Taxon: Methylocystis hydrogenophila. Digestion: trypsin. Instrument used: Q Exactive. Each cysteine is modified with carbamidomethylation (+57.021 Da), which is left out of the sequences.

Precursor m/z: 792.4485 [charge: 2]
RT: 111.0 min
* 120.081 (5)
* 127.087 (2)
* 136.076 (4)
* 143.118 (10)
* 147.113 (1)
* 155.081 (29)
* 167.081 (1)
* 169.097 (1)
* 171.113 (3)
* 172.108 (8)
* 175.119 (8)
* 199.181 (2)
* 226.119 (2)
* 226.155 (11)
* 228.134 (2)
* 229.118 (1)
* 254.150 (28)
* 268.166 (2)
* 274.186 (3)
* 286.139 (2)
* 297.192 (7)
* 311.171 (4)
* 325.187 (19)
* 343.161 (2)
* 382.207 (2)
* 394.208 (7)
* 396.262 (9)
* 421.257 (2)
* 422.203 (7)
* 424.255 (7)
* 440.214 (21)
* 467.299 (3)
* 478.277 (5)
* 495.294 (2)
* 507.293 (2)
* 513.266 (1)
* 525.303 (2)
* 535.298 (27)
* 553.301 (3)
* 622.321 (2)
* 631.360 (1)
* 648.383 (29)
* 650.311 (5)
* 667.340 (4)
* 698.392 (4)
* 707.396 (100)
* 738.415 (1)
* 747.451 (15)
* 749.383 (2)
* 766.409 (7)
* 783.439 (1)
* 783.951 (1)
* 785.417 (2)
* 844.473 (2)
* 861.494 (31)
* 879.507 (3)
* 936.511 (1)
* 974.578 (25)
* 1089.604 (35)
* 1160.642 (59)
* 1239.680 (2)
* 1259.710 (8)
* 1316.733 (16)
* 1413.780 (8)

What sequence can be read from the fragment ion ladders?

In neutral form, the 2+ precursor at m/z 792.4485 has a mass of 1582.882 Da.

y-ion series, C-terminus onward, starting at 19.018 (water plus a proton):
y1 175.119: +156.101 = R
y2 274.186: +99.067 = V
y3 421.257: +147.071 = F
y4 478.277: +57.020 = G
y5 535.298: +57.021 = G
y6 648.383: +113.085 = L/I
y7 747.451: +99.068 = V
y8 861.494: +114.043 = N
y9 974.578: +113.084 = L/I
y10 1089.604: +115.026 = D
y11 1160.642: +71.038 = A
y12 1259.710: +99.068 = V
y13 1316.733: +57.023 = G
y14 1413.780: +97.047 = P
Subtract the last y ion from the whole peptide (MH+): 170.11 = a gap that may be A + V, or G + L/I (this step gives no order)

b series (read from the N-terminus; start 1.007, a proton):
b2 171.113: +170.106 = a gap that may be A + V, or G + L/I (this step gives no order)
b3 268.166: +97.053 = P
b4 325.187: +57.021 = G
b5 424.255: +99.068 = V
b6 495.294: +71.039 = A
b? 936.511: +441.217 = a gap, left open

That gives <170.106>PGVADLNVLGGFVR; these steps do not settle the rest. Read L as L or I.

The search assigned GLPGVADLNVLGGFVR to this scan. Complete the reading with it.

170.106: GL, 170.106 by calculation
The whole peptide comes to 1582.883 Da, against 1582.882 measured.

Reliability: 99%
Annotation:
120.081 → immonium F
127.087 → PG-CO internal
143.118 → a2
155.081 → PG internal
171.113 → b2
175.119 → y1
228.134 → LN internal
229.118 → DL internal
254.150 → PGV internal
268.166 → b3
274.186 → y2
286.139 → VAD internal
297.192 → a4
325.187 → b4
343.161 → DLN internal
396.262 → a5
421.257 → y3
424.255 → b5
440.214 → PGVAD internal
467.299 → a6
478.277 → y4
495.294 → b6
535.298 → y5
553.301 → PGVADL internal
631.360 → y6-NH3
648.383 → y6
698.392 → y14-H2O²⁺
707.396 → y14²⁺
747.451 → y7
783.439 → parent-H2O²⁺
844.473 → y8-NH3
861.494 → y8
936.511 → b10
974.578 → y9
1089.604 → y10
1160.642 → y11
1259.710 → y12
1316.733 → y13
1413.780 → y14